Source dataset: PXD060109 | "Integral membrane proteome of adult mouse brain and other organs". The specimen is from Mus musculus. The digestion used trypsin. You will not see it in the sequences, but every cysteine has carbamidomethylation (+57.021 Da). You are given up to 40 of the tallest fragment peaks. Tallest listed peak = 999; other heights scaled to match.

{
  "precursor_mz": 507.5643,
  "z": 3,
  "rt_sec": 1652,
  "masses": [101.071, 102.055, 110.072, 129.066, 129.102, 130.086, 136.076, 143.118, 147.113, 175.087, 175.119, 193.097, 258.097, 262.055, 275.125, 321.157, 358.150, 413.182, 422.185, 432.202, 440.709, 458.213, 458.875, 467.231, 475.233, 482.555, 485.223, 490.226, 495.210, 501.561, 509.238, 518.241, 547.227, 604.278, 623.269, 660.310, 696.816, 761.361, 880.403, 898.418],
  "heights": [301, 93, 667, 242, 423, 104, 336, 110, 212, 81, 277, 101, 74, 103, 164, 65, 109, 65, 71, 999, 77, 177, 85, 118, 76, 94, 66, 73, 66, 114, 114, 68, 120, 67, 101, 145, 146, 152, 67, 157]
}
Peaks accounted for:
* 175.12 = y1
* 432.20 = y3
* 547.23 = y4
* 660.31 = y5
* 761.36 = y6
* 898.42 = y7
* 518.24 = y8^2+
* 696.82 = y11^2+
* 129.07 = b2
* 623.27 = b6
* 880.40 = y7-18
* 440.71 = y7-18^2+
* 509.24 = y8-18^2+
* 422.19 = b8-18^2+
* 101.07 = a2
* 501.56 = prec-18^3+
* 275.13 = int. HH
* 358.15 = int. GYH
* 495.21 = int. GYHH
* 110.07 = imm H
* 136.08 = imm Y
Hits:
1) GAGYHHHTLDPCR, probability 0.99
Modifications: only the fixed ones; Molecular formula: C64H93N23O19S; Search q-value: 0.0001; Protein: Desmocollin-2 (Dsc2, P55292); Organism: Mus musculus; Precursor neutral mass: 1519.671 Da